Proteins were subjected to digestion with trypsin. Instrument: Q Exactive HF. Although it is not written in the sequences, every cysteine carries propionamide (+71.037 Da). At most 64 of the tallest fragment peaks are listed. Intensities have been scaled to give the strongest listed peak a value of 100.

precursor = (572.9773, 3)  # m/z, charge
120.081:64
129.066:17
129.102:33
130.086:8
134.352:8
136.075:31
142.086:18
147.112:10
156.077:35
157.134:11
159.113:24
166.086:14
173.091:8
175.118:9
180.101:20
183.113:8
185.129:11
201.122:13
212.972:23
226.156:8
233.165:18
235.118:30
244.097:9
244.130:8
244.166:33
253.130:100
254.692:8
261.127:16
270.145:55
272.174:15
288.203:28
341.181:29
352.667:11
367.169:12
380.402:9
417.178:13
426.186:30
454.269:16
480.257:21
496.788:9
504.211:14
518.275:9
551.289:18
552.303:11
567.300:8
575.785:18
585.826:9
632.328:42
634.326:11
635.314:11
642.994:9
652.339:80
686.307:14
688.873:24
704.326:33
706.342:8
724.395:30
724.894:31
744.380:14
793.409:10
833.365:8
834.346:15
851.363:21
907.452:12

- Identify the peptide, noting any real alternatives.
  - [Formyl]-IQALLDKYNEEKPK (high)

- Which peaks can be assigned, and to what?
  b2+ (270.145); y10++ (632.328); y2+ (244.166); y1-H2O+ (129.102); y12++ 13C (724.894); Y immonium (136.075); y12++ (724.395); b3+ (341.181); y11++ (688.873); y9++ (575.785); b1+ (142.086); b4+ (454.269); y6+ (744.380); y7+ (907.452); y1+ (147.112); y8++ (518.275); precursor-NH3+++ (567.300); y1-NH3+ (130.086); y2-H2O+ (226.156)

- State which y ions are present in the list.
  y1, y2, y6, y7, y8, y9, y10, y11 and y12.

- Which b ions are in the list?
  b1, b2, b3 and b4.

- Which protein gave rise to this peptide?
  Catalase (CAT, P00432), residues 493 to 506.

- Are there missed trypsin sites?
  No cut occurred after K7, so the count is 1.